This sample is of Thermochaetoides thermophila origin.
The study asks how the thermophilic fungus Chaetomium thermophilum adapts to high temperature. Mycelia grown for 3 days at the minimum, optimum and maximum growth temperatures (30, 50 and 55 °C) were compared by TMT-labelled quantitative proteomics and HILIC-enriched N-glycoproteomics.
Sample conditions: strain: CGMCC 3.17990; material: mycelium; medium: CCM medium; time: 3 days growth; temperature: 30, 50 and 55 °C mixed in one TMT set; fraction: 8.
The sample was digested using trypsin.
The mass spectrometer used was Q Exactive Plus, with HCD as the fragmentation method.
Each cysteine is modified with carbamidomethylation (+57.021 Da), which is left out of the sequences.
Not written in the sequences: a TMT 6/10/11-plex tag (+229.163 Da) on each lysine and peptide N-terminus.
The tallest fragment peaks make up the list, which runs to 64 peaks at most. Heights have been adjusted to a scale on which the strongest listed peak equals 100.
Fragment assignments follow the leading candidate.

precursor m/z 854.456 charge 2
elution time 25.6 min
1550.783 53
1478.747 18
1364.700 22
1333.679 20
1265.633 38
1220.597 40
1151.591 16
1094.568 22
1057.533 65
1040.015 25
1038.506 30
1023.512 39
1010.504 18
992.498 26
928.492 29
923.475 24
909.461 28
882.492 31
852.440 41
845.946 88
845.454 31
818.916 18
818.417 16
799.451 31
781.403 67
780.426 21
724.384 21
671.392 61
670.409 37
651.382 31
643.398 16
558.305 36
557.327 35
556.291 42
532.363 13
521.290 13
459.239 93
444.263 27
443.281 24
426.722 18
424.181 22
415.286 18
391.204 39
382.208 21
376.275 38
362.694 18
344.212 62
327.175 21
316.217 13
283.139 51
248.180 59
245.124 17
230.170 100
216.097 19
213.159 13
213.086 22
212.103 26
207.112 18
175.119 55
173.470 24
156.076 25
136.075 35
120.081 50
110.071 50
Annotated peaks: y1 = 175.12, y5 = 651.38, y6 = 780.43, y7 = 909.46, y8 = 1038.51, y9 = 1151.59, y10 = 1265.63, y11 = 1364.70, b1 = 344.21, b2 = 443.28, b3 = 557.33, b4 = 670.41, b5 = 799.45, b6 = 928.49, b7 = 1057.53, b8 = 1220.60, b9 = 1333.68, y2-NH3 = 245.12, a1 = 316.22, a2 = 415.29, precursor-H2O++ = 845.45, precursor-NH3++ = 845.95, imm(Y) = 136.08, whole tag = 230.17
Call: NVNIEEEYILSR - 0.99
Molecular formula: C72[13C]4H123N18[15N]O25
Theoretical neutral mass: 1706.9042 Da
Explained intensity: 41%
Cleavages seen: 10 of 11
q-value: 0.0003
Taxon: Chaetomium thermophilum
Neutral mass: 1706.897 Da